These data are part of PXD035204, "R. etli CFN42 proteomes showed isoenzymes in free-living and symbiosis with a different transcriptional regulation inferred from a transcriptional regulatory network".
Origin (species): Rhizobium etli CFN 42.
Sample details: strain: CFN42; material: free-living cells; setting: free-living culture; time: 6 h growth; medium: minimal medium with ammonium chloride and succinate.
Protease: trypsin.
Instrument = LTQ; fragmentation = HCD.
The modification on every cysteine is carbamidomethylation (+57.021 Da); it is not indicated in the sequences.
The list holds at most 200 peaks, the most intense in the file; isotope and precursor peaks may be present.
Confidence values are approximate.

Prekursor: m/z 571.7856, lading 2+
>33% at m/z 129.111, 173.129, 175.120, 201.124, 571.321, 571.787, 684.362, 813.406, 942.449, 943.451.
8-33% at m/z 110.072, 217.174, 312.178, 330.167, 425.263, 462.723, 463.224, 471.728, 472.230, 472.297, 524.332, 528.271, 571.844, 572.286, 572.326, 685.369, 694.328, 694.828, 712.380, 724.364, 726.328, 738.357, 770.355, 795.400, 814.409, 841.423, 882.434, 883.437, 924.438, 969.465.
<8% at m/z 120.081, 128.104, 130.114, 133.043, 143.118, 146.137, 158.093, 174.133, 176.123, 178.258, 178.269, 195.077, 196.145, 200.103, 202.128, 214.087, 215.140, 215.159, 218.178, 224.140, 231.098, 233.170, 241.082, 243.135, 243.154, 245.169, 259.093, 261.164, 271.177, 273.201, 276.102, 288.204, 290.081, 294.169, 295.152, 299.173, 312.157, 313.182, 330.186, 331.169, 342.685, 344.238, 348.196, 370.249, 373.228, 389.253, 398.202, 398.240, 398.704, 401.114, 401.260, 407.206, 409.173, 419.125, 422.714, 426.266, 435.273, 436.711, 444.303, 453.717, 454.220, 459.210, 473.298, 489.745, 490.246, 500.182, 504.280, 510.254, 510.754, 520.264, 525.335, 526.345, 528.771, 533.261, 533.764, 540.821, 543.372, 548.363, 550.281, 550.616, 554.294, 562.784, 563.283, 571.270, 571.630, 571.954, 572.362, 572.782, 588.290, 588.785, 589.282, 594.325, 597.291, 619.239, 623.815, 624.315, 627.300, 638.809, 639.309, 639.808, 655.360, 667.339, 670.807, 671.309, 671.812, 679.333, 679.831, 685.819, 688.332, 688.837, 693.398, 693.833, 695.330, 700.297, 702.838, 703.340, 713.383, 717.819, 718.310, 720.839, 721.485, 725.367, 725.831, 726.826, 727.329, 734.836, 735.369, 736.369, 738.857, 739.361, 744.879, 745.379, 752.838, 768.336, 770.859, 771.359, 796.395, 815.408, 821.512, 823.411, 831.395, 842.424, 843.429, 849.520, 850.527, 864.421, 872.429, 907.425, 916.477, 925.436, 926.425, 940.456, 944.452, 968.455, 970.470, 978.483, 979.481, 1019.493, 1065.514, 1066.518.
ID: SLEECVIHR (99%)
Chemical formula: C47H79N15O16S
Monoisotopic mass: 1141.5550 Da
Source protein: Serine acetyltransferase (cysE1, Q2K8Z7)
Position in protein: 53-61
Neutral mass: 1141.557 Da
Peak annotations:
y1 175.120
y2 312.178
y3 425.263
y4 524.332
y5 684.362
y5²⁺ 342.685
y6 813.406
y6²⁺ 407.206
y7 942.449
y7²⁺ 471.728
y8²⁺ 528.271
b2 201.124
b3 330.167
b4 459.210
b5 619.239
b6 718.310
b7 831.395
b8 968.455
y1-NH3 158.093
y2-H2O 294.169
y2-NH3 295.152
y5-NH3 667.339
y6-H2O 795.400
y6-H2O²⁺ 398.202
y7-H2O 924.438
y7-H2O²⁺ 462.723
b3-H2O 312.157
b6-H2O 700.297
a2 173.129
a8 940.456
precursor-H2O²⁺ 562.784
precursor²⁺ 571.787
int LE-CO 215.140
int EE-CO 231.098
int EE-H2O 241.082
int LE 243.135
int EE 259.093
int EC 290.081
int EEC-H2O 401.114
int EEC 419.125
int CVIH 510.254
imm. H 110.072
imm. C(cam) 133.043
a2 13C 174.133
y1 13C 176.123
b2 13C 202.128
y2 13C 313.182
b3 13C 331.169
y6-H2O²⁺ 13C 398.704
y3 13C 426.266
y7-H2O²⁺ 13C 463.224
y7²⁺ 13C 472.230
y4 13C 525.335
y8²⁺ 13C 528.771
precursor-H2O²⁺ 13C 563.283
precursor²⁺ 13C 572.286
y5 13C 685.369
y6 13C 814.409
y6 13C2 815.408
y7-H2O 13C 925.436
y7 13C 943.451
y7 13C2 944.452